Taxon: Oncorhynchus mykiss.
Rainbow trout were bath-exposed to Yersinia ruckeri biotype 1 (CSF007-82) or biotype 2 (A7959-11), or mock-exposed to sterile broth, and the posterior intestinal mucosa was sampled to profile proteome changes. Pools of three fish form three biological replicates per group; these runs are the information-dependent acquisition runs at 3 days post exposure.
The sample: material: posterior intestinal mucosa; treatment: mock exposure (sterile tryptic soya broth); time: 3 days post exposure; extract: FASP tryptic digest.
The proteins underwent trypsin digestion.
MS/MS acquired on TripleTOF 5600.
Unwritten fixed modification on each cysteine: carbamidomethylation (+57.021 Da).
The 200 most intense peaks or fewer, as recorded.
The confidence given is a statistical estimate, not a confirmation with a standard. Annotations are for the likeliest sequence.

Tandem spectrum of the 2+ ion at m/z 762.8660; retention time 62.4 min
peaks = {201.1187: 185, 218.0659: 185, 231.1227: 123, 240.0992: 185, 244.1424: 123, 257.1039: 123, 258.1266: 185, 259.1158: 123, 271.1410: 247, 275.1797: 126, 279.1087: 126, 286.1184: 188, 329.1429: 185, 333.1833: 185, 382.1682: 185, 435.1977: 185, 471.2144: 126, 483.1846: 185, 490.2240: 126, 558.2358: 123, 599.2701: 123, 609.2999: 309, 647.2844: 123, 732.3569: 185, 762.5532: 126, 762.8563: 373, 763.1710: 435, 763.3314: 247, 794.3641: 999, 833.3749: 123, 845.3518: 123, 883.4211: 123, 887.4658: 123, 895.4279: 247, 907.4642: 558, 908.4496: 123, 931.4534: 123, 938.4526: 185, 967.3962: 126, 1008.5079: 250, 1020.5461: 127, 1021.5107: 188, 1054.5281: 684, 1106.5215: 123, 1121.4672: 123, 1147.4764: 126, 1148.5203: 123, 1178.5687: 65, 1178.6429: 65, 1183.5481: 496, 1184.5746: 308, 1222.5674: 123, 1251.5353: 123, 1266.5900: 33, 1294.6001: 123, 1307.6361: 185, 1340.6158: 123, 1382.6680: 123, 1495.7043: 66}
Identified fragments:
y(3) +DAK: 333.1833
y(5) +FE: 609.2999
y(7) +GQ: 794.3641
y(8) +L: 907.4642
y(9) +F: 1054.5281
y(10) +E: 1183.5481
y(12) +AQ: 1382.6680
b(5): 471.2144
y(11)-NH3: 1294.6001
internal AAQ: 271.1410
First choice: AAAQEFLGQFEDAK
Confidence: 99%
Calculated mass: 1523.7256 Da
Explained intensity: 33%
Stretches of unproven order: A3-Q4, G8-Q9, F10-E11, D12-K14